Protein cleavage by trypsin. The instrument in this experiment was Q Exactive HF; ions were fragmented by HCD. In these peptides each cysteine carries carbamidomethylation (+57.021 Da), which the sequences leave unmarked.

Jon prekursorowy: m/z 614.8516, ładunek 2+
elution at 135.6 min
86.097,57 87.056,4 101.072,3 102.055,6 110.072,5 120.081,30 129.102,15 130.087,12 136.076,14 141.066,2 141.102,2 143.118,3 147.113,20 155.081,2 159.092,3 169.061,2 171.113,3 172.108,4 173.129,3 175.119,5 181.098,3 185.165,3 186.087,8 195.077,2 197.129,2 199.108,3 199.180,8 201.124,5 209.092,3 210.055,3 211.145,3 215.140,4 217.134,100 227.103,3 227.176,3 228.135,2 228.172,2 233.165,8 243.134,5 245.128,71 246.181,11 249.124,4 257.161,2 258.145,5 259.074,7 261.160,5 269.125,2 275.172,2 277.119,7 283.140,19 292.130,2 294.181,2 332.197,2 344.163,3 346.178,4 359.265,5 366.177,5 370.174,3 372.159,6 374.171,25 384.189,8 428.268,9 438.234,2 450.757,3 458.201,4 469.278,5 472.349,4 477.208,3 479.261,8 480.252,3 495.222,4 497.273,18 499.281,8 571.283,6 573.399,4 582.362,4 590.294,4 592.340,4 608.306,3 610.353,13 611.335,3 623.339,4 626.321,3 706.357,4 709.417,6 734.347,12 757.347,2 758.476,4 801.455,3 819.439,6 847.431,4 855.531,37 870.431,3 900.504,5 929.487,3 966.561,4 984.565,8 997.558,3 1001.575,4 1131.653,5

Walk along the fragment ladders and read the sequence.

A neutral mass of 1227.689 Da follows from the precursor at m/z 614.8516 with charge 2+.

Beginning at water plus a proton (19.018), read the y ions from the C-terminus:
y1 147.113: +128.095 = K
y2 246.181: +99.068 = V
y3 359.265: +113.084 = L/I
y4 472.349: +113.084 = L/I
y5 573.399: +101.050 = T
y7 758.476: +185.077 = a gap that fits A + N, or G + Q (order open)
y8 855.531: +97.055 = P
y9 984.565: +129.034 = E
Going from the last y ion to the whole peptide (MH+): 244.13 = a gap that fits F + P, or L/I + M (order open)

Start at 1.007 (a proton) and follow the b series from the N-terminus:
b2 245.128: +244.121 = a gap that fits F + P, or L/I + M (order open)
b3 374.171: +129.043 = E
b 757.347: +383.176 = a gap (residues unknown)
b 870.431: +113.084 = L/I
From the final b ion to the whole peptide (MH+ minus water): 340.25 = a gap (residues unknown)

Result: <gap 244.121>EP<gap 185.077>TLLVK, incomplete where a mass is shown. L is written for L/I.

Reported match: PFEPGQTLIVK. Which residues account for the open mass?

244.121: PF, 244.121 by calculation
185.077: GQ, 185.080 by calculation
Calculated mass 1227.686 Da; observed 1227.689 Da.

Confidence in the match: almost certain, 99%
Peak annotations: y1 = 147.11, y2 = 246.18, y3 = 359.27, y4 = 472.35, y5 = 573.40, y7 = 758.48, y8 = 855.53, y8 2+ = 428.27, y9 = 984.57, b2 = 245.13, b3 = 374.17, b7 = 757.35, b8 = 870.43, y1-H2O = 129.10, y1-NH3 = 130.09, y2-H2O = 228.17, y9-H2O = 966.56, a2 = 217.13, a3 = 346.18, int PG = 155.08, int GQ = 186.09, int TL-H2O = 197.13, int EP-CO = 199.11, int LI-CO = 199.18, int EP-H2O = 209.09, int TL = 215.14, int EP = 227.10, int LI = 227.18, int FE-CO = 249.12, int FE = 277.12, int PGQ = 283.14, int PGQT = 384.19, int PGQTL = 497.27, int PGQTLI = 610.35, L/I immonium = 86.10, Q immonium = 101.07, E immonium = 102.06, F immonium = 120.08